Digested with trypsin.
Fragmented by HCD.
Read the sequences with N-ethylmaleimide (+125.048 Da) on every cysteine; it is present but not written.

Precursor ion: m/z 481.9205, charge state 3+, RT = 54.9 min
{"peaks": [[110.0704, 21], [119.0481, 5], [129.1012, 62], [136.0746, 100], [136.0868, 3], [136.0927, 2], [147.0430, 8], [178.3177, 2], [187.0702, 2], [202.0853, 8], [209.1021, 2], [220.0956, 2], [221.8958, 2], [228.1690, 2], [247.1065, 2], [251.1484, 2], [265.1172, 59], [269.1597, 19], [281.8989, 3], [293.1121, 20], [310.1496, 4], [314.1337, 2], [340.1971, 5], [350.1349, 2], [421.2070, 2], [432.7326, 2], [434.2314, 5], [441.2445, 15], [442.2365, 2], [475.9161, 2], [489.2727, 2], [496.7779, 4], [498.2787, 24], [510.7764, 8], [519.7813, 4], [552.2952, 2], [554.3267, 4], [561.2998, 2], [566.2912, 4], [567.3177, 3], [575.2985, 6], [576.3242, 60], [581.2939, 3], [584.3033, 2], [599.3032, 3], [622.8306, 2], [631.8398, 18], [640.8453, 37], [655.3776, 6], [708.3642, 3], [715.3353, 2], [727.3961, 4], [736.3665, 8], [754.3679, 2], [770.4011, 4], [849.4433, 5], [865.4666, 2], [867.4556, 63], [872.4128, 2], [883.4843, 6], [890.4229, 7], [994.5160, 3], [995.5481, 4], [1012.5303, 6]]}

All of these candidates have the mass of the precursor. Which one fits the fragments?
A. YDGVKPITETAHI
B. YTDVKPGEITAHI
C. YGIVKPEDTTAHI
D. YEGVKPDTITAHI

Answer: D
Matched b and y fragment ions: 4 for A, 7 for B, 4 for C and 15 for D.

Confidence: confident
Peak assignments: 136.0746 -> immonium Y, 867.4556 -> y8, 576.3242 -> y11++, 265.1172 -> a2, 640.8453 -> y12++, 498.2787 -> y9++, 110.0704 -> immonium H, 293.1121 -> b2, 269.1597 -> y2, 631.8398 -> y12-H2O++, 441.2445 -> y4, 890.4229 -> b8, 655.3776 -> y6, 340.1971 -> y3, 849.4433 -> y8-H2O, 434.2314 -> y8++, 554.3267 -> y5, 310.1496 -> internal TAH, 770.4011 -> y7, 995.5481 -> y9, 567.3177 -> y11-H2O++, 599.3032 -> internal PDTITA, 228.1690 -> internal VK, 872.4128 -> b8-H2O, 209.1021 -> internal AH, 475.9161 -> parent-H2O+++, 314.1337 -> internal PDT, 489.2727 -> y9-H2O++, 350.1349 -> b3, 187.0702 -> internal EG, 251.1484 -> y2-H2O